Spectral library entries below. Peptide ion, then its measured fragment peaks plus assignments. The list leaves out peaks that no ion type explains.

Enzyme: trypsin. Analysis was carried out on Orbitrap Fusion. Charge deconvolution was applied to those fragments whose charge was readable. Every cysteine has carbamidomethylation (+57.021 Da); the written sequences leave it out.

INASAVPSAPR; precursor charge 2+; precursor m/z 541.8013
175.12	28	y1
228.13	48	b2
527.29	100	y5
626.36	26	y6
697.39	20	y7
784.42	44	y8
855.45	60	y9
Confidence in the match: very high

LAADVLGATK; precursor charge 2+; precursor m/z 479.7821
115.09	4	internal AA-CO
129.10	15	y1-H2O
130.09	4	y1-NH3
143.08	2	internal AA
147.11	10	y1
157.13	100	a2
185.13	73	b2
187.07	3	internal AD
187.11	2	internal DV-CO
215.10	2	internal DV
230.11	3	internal GAT
230.15	4	y2-H2O
248.16	17	y2
256.17	4	b3
258.11	6	internal AAD
286.14	10	internal ADV
319.20	9	y3
343.20	2	y7-H2O^2
357.18	5	internal AADV
371.19	4	b4
376.22	40	y4
399.23	3	internal ADVL
489.30	33	y5
588.37	21	y6
703.40	26	y7
756.42	4	y8-H2O
774.44	79	y8
827.47	2	y9-H2O
845.47	42	y9
Confidence in the match: very high

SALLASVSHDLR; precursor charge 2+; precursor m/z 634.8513
110.07	23	Imm-H
131.08	17	a2
159.08	45	b2
175.12	29	y1
244.16	7	a3
258.14	12	internal ASV
272.16	100	b3
288.20	65	y2
357.25	6	a4
385.25	18	b4
627.32	40	y5
726.38	18	y6
813.42	71	y7
884.46	84	y8
997.53	28	y9
Confidence in the match: very high